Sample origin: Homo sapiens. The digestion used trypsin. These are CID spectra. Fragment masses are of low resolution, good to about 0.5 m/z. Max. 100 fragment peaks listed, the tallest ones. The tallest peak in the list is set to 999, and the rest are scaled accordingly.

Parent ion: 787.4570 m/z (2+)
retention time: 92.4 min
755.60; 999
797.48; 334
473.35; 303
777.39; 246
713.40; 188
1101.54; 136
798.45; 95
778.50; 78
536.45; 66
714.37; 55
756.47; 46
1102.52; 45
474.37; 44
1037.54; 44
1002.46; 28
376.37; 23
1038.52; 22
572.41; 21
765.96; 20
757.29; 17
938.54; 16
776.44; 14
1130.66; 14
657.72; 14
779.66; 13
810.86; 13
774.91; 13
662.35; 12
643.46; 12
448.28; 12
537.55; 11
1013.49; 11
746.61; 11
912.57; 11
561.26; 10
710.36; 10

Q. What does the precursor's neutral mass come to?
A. In daltons, 1572.899, from (m/z − 1.00728) × 2.

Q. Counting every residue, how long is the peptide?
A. It has 11 residues.

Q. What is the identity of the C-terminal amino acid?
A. Lysine, i.e. K.

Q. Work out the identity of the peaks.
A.
376.37: y1
473.35: y2
572.41: y3
643.46: y4
797.48: y6
777.39: b5
1002.46: b8
1101.54: b9
474.37: y2 isotope
798.45: y6 isotope
1102.52: b9 isotope

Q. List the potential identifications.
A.
1) (tmt)-AM(ox)LTDPGAVPK(tmt) (secure, 99%)

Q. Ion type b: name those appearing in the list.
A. b5, b8 and b9.

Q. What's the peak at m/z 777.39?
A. The signal at m/z 777.39 corresponds to b5, namely the first 5 residues (AMLTD), charge 1+.

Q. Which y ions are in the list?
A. y1, y2, y3, y4 and y6.